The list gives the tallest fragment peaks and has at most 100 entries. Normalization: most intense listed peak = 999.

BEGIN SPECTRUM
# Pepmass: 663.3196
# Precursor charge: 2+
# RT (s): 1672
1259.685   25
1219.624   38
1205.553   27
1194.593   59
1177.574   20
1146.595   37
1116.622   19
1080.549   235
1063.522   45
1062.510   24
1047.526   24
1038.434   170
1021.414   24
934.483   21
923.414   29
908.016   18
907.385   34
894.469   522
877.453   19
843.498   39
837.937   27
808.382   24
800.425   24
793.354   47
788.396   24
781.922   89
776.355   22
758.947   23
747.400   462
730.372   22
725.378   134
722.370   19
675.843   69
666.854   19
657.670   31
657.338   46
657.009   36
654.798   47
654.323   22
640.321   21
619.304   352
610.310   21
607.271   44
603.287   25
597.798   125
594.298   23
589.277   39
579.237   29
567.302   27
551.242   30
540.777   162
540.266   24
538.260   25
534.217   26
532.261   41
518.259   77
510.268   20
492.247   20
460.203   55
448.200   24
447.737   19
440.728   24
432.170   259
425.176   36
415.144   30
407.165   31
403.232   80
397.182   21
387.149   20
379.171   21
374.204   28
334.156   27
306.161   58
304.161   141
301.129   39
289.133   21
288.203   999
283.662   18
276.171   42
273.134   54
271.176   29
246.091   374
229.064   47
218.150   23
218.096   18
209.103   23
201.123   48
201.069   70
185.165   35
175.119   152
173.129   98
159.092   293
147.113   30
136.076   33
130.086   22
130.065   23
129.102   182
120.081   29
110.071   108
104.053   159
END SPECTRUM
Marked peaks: immonium M = 104.05; immonium F = 120.08; immonium W = 159.09; y1+ = 175.12; a2+ = 218.10; b2-NH3+ = 229.06; b2+ = 246.09; y2-NH3+ = 271.18; int NW-CO = 273.13; int FK = 276.17; y2+ = 288.20; int NW = 301.13; int WF-CO = 306.16; int WF = 334.16; y6++ = 374.20; y3+ = 403.23; b3-NH3+ = 415.14; b3+ = 432.17; y7++ = 447.74; int NWF = 448.20; int KTDD = 460.20; int FKTD = 492.25; y4+ = 518.26; y8-NH3++ = 532.26; y8++ = 540.78; a4+ = 551.24; b4+ = 579.24; y9++ = 597.80; y5+ = 619.30; y6-NH3+ = 730.37; y6+ = 747.40; b6+ = 808.38; y7+ = 894.47; b7+ = 923.41; b8-NH3+ = 1021.41; b8+ = 1038.43; y8-NH3+ = 1063.52; y8+ = 1080.55; y9-NH3+ = 1177.57; y9+ = 1194.59
Hits: {"MNWFKTDDIR": "near certain, 99%"}
Formula: C59H88N16O17S
Matched intensity: 69%
Bond coverage: 9 of 9
Protein: Phospho-2-dehydro-3-deoxyheptonate aldolase (Amuc_0744, B2UQ45)
Protein positions: 1-10
Precursor neutral mass: 1324.625 Da
Order not fixed by the main ion series: none

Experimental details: Sample: Akkermansia muciniphila ATCC BAA-835. Conditions of this sample: strain: MucT (ATCC BAA-835); material: cells; medium: basal medium; treatment: vehicle control; time: 21 h. The protease here was trypsin. Spectra from Orbitrap Exploris 480, fragmentation method HCD.